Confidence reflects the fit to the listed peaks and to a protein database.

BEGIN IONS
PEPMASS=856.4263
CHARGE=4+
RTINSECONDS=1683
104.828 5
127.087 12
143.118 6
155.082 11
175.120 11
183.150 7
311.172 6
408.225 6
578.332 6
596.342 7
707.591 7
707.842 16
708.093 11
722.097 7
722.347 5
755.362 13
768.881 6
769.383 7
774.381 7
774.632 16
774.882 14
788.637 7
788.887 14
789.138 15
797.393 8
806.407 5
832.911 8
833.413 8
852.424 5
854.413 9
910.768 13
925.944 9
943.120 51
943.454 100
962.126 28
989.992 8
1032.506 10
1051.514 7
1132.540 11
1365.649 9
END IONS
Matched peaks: 943.45 y32³⁺ 13C, 943.12 y32³⁺, 962.13 y33³⁺, 788.89 y18-NH3²⁺, 755.36 y25³⁺, 910.77 y31³⁺, 127.09 int. GP-CO, 175.12 y1, 1132.54 y25²⁺, 155.08 int. GP, 925.94 y21²⁺, 1365.65 y31²⁺, 833.41 y19²⁺ 13C, 797.39 y18²⁺, 989.99 y22²⁺, 832.91 y19²⁺, 596.34 b7, 788.64 y36⁴⁺, 769.38 y17²⁺ 13C, 143.12 a2, 768.88 y17²⁺, 578.33 b7-H2O, 311.17 b4-H2O, 408.23 b5-H2O, 806.41 b19-H2O²⁺
Interpretation: GLTGPIGPP(ox)GPAGAP(ox)GDKGEAGPSGPAGPTGARGAP(ox)GDR
Probability: 0.30
Alternatives: -
Measured neutral mass: 3421.676 Da

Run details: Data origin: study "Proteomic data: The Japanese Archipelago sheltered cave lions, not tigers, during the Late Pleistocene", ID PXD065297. The sample: organism: Panthera leo; material: bone; setting: modern museum specimen; extract: ammonium bicarbonate extraction, trypsin digestion. Protein cleavage by trypsin. Acquisition details: instrument Orbitrap Exploris 480, fragmentation HCD.